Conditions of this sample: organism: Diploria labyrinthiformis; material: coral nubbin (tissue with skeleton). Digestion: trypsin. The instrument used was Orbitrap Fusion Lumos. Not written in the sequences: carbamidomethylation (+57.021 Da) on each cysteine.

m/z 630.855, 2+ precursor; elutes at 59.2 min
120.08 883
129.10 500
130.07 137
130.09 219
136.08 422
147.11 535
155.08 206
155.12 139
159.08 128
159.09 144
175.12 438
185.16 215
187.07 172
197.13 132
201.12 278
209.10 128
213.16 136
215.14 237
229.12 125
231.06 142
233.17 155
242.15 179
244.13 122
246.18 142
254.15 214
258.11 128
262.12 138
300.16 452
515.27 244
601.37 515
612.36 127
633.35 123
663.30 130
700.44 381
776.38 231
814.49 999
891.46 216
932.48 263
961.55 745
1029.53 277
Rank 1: ADLFNVNAGIVK
Chance of being right: 99%
Alternatives: none close
Formula: C57H93N15O17
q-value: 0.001
Precursor neutral mass: 1259.695 Da
Order not shown by the fragments: A1-D2, N7-I10
Explained peaks: {"Imm-F": 120.08, "y1-H2O+": 129.10, "y1-NH3+": 130.09, "y1+": 147.11, "a2+": 159.08, "int IV-CO": 185.16, "b2+": 187.07, "int DL-CO": 201.12, "int IV": 213.16, "int DL": 229.12, "int AGI": 242.15, "y2+": 246.18, "int FN": 262.12, "b3+": 300.16, "y6+": 601.37, "y7+": 700.44, "y8+": 814.49, "y9+": 961.55}